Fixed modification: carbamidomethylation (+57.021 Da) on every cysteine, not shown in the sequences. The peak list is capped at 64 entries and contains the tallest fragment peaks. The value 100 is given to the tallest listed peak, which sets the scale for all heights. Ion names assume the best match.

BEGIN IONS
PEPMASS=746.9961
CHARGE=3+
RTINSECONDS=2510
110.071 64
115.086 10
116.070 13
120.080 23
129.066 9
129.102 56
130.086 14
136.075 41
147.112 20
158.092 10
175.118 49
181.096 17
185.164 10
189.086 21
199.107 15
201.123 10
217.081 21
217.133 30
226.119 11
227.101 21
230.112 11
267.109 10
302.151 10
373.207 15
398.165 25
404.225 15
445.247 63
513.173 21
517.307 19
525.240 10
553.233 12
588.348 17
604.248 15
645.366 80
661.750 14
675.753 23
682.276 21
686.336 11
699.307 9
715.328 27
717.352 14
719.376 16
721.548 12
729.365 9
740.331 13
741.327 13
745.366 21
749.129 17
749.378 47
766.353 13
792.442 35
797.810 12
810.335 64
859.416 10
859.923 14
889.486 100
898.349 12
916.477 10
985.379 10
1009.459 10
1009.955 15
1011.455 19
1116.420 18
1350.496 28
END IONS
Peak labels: {"175.118": "y1 +R", "404.225": "y3 +TQ", "517.307": "y4 +L", "588.348": "y5 +A", "645.366": "y6 +G", "889.486": "y8 +PF", "445.247": "y8^2", "715.328": "y13^2", "217.081": "b2 +SE", "553.233": "b5 +AQH", "682.276": "b6 +E", "810.335": "b7 +Q", "1350.496": "b12", "675.753": "b12^2", "797.810": "b14^2 +PF", "158.092": "y1-17", "398.165": "b4-18", "1116.420": "b10-17", "189.086": "a2", "525.240": "a5", "741.327": "precursor-17^3", "129.066": "internal GA", "199.107": "internal PE-28", "226.119": "internal QP", "227.101": "internal PE", "230.112": "internal TQ", "267.109": "internal HE", "302.151": "internal PFG", "110.071": "immonium H", "120.080": "immonium F"}
Call: SEAQHEQPED[Dehydrated]GCPFGALTQR (weak); alternatively SEAQHEQPE[Dehydrated]DGCPFGALTQR (very weak)
The doubt is over which residue is modified.
Source protein: Transcriptional adapter 3 (TADA3, O75528)
Position in protein: 244-263
Protein's organism: Homo sapiens

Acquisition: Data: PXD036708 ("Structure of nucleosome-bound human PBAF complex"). Biological source: Homo sapiens. Sample details: strain: Expi293F; material: purified recombinant PBAF complex bound to acetylated nucleosome; treatment: DSS cross-linking with ADP-BeF3. Proteins were proteolysed with trypsin. Instrument = Q Exactive; fragmentation = HCD.